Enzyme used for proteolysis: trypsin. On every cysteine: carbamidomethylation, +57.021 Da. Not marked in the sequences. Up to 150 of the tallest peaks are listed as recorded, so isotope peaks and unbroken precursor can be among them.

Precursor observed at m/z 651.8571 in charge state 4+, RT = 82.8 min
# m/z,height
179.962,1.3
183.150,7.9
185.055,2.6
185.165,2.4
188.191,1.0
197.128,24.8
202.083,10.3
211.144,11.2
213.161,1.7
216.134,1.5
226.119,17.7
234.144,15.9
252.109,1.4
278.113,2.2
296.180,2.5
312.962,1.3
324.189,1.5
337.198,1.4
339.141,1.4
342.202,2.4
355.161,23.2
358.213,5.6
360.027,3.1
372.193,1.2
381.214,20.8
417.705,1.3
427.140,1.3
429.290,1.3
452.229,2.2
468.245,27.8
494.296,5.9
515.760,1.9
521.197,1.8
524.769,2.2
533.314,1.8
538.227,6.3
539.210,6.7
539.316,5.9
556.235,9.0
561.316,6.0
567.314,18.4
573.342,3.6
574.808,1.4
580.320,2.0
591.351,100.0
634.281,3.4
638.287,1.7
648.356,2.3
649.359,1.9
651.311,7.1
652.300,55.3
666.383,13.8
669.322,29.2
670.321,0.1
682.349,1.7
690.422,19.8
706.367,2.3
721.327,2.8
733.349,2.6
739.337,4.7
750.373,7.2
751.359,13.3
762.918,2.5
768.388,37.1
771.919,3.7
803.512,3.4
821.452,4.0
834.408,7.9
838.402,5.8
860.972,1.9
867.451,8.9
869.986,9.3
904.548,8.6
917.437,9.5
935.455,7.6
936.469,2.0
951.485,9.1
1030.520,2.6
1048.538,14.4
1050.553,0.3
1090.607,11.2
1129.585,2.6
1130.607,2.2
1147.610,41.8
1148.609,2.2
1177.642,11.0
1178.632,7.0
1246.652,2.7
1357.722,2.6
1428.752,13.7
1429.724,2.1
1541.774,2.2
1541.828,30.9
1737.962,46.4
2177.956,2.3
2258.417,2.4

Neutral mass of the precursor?
A neutral mass of 2603.399 Da follows from (m/z − 1.00728) × 4.

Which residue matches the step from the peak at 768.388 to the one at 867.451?
The observed gap, 99.063, agrees with the residue mass of valine (V), 99.068.

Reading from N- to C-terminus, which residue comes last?
Lysine, symbol K.

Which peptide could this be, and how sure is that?
SNPQELVVPVIGGHSGETIVPLFSK
How sure: confident

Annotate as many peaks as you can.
[(591.351, "y5"), (1737.962, "y17"), (768.388, "b7"), (1541.828, "y15"), (669.322, "b6"), (468.245, "PQEL internal"), (197.128, "VP internal"), (355.161, "PQE internal"), (381.214, "y3"), (690.422, "y6"), (567.314, "PQELV internal"), (226.119, "PQ internal"), (234.144, "y2"), (666.383, "PQELVV internal"), (1428.752, "y14"), (751.359, "b7-NH3"), (211.144, "PL internal"), (1090.607, "y10"), (1177.642, "y11"), (202.083, "b2"), (556.235, "b5"), (867.451, "b8"), (904.548, "y8"), (183.150, "PL-CO internal"), (750.373, "b7-H2O"), (539.210, "b5-NH3"), (538.227, "b5-H2O"), (561.316, "PVIGGH internal"), (494.296, "y4"), (358.213, "PLF internal"), (573.342, "y5-H2O"), (803.512, "y7"), (185.055, "b2-NH3"), (762.918, "y15-NH3(2+)"), (296.180, "y5(2+)"), (342.202, "ELV internal"), (185.165, "LV-CO internal"), (706.367, "y14-NH3(2+)"), (580.320, "y11-H2O(2+)"), (860.972, "y17-NH3(2+)"), (213.161, "LV internal"), (216.134, "y2-H2O"), (337.198, "y6-NH3(2+)"), (252.109, "GGH internal"), (339.141, "GGHS internal"), (670.321, "b6 isotope")]

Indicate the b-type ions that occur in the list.
b2, b5, b6, b7 and b8.